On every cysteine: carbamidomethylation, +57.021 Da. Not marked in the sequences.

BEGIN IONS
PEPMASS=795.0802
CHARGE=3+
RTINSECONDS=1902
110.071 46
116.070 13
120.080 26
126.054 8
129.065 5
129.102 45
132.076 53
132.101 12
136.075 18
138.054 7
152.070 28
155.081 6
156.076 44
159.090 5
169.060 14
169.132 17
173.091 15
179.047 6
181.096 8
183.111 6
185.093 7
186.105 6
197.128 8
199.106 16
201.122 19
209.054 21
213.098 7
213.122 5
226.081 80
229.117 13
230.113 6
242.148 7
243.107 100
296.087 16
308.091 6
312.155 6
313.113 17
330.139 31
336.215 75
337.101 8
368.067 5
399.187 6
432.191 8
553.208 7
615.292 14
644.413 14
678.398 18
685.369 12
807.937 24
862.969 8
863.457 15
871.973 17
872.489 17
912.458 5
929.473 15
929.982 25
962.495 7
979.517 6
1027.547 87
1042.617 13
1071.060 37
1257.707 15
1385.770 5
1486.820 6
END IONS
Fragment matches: int GA (129.065) | y1 (132.101) | int AT-H2O (155.081) | int PV-CO (169.132) | int AT (173.091) | int PV (197.128) | int LD-CO (201.122) | b2-NH3 (226.081) | int LD (229.117) | int GAT (230.113) | b2 (243.107) | int PVD (312.155) | b3-NH3 (313.113) | b3 (330.139) | int SPVD (399.187) | y5 (644.413) | y16++ (807.937) | y17-H2O++ (862.969) | y17-NH3++ (863.457) | y17++ (871.973) | y18++ (929.473) | y18++ M+1 (929.982) | y20++ (1027.547) | y9 (1042.617) | y21++ (1071.060) | y11 (1257.707) | y13 (1385.770) | y14 (1486.820)
Putative IDs:
1. NQSPVDQGATGASQGLLDRKEVL, probability 0.99
Modified residues: none
Calculated monoisotopic mass: 2382.2139 Da
Error: +2.0 ppm
Protein match: Syndecan-1 (SDC1, P18827)
Position in protein: 231-253
Protein's organism: Homo sapiens
Observed mass: 2382.219 Da

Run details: The sample under study is from Homo sapiens. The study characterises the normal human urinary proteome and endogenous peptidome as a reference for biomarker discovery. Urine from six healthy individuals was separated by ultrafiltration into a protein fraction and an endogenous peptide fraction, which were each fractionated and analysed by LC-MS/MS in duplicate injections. Sample conditions: material: urine; clinical group: healthy; extract: endogenous peptide fraction (ultrafiltrate); fraction: fraction 7-9; method: LC-MS/MS, Q Exactive. Precursors were fragmented using HCD.